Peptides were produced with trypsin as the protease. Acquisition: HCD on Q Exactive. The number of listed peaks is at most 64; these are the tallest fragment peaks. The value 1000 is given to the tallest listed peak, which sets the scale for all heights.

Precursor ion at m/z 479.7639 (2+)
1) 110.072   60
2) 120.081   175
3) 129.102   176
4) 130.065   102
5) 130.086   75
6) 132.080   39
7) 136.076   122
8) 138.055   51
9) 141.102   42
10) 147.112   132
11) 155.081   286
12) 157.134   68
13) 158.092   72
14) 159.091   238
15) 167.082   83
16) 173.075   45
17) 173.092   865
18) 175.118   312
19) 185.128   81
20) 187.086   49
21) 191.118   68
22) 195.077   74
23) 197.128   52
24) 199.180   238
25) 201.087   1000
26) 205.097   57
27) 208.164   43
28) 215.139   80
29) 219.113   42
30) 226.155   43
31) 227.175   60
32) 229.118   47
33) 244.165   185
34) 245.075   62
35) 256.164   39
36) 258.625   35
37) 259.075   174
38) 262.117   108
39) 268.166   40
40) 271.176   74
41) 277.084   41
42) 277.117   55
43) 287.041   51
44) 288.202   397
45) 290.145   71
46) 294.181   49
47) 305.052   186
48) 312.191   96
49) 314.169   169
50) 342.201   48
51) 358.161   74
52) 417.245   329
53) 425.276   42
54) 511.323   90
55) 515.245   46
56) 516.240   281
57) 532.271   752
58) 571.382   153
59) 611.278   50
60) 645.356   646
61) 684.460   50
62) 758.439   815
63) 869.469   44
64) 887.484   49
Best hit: AELIDELR, very high, 99%
Modified residues: none
Elemental formula: C41H71N11O15
Backbone bonds with an ion: 7 of 7
Neutral mass: 957.513 Da
Fragment ions:
1) 110.072   60 <?>
2) 120.081   175 <?>
3) 129.102   176 <?>
4) 130.065   102 <?>
5) 130.086   75 <?>
6) 132.080   39 <?>
7) 136.076   122 <?>
8) 138.055   51 <?>
9) 141.102   42 <?>
10) 147.112   132 <?>
11) 155.081   286 <?>
12) 157.134   68 <?>
13) 158.092   72 <y1-NH3>
14) 159.091   238 <?>
15) 167.082   83 <?>
16) 173.075   45 <?>
17) 173.092   865 <a2>
18) 175.118   312 <y1>
19) 185.128   81 <?>
20) 187.086   49 <?>
21) 191.118   68 <?>
22) 195.077   74 <?>
23) 197.128   52 <?>
24) 199.180   238 <int(LI-CO)>
25) 201.087   1000 <b2>
26) 205.097   57 <?>
27) 208.164   43 <?>
28) 215.139   80 <?>
29) 219.113   42 <?>
30) 226.155   43 <?>
31) 227.175   60 <int(LI)>
32) 229.118   47 <int(ID)>
33) 244.165   185 <?>
34) 245.075   62 <int(DE)>
35) 256.164   39 <?>
36) 258.625   35 <?>
37) 259.075   174 <?>
38) 262.117   108 <?>
39) 268.166   40 <?>
40) 271.176   74 <y2-NH3>
41) 277.084   41 <?>
42) 277.117   55 <?>
43) 287.041   51 <?>
44) 288.202   397 <y2>
45) 290.145   71 <?>
46) 294.181   49 <?>
47) 305.052   186 <?>
48) 312.191   96 <?>
49) 314.169   169 <b3>
50) 342.201   48 <int(LID)>
51) 358.161   74 <int(IDE)>
52) 417.245   329 <y3>
53) 425.276   42 <?>
54) 511.323   90 <?>
55) 515.245   46 <y4-NH3>
56) 516.240   281 <?>
57) 532.271   752 <y4>
58) 571.382   153 <?>
59) 611.278   50 <?>
60) 645.356   646 <y5>
61) 684.460   50 <?>
62) 758.439   815 <y6>
63) 869.469   44 <y7-H2O>
64) 887.484   49 <y7>